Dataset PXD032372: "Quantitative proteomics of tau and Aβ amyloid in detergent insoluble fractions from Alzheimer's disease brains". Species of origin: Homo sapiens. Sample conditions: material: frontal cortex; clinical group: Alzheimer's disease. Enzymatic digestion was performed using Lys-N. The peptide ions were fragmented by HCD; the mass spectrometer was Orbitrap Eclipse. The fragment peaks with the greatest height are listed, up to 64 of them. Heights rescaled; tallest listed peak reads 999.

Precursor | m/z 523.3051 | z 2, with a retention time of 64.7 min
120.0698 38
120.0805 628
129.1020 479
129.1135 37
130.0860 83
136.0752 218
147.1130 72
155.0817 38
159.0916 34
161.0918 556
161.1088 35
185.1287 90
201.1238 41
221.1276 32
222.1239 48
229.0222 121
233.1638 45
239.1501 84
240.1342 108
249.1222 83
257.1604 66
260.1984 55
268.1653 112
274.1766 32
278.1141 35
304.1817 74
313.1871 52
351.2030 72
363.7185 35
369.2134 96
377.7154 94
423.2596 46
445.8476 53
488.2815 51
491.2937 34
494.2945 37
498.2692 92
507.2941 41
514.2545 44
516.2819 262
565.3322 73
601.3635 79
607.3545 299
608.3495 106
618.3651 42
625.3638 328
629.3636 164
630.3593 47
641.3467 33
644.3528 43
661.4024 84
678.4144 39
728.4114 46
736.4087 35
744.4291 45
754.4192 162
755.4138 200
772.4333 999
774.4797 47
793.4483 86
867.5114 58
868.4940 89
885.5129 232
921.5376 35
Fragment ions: {"immonium F": 120.08, "internal PG": 155.08, "y2": 161.09, "internal IA": 185.13, "internal TF-CO": 221.13, "b2-H2O": 239.15, "b2-NH3": 240.13, "internal TF": 249.12, "b2": 257.16, "internal PGI": 268.17, "y3": 274.18, "b6-H2O++": 304.18, "b6++": 313.19, "internal PGIT": 369.21, "b7-H2O++": 377.72, "b5-NH3": 507.29, "internal PGITF": 516.28, "b6-H2O": 607.35, "b6": 625.36, "internal PGITFI": 629.36, "b7-H2O": 754.42, "b7-NH3": 755.41, "b7": 772.43, "b8-H2O": 867.51, "b8-NH3": 868.49, "b8": 885.51}
Proposed sequence: KQPGITFIAA
Match probability: 0.90
Molecular formula: C49H80N12O13 | Calculated mass: 1044.5968 Da | Precursor error: -1.1 ppm | Intensity explained: 65% | Cleavages seen: 4 of 9 | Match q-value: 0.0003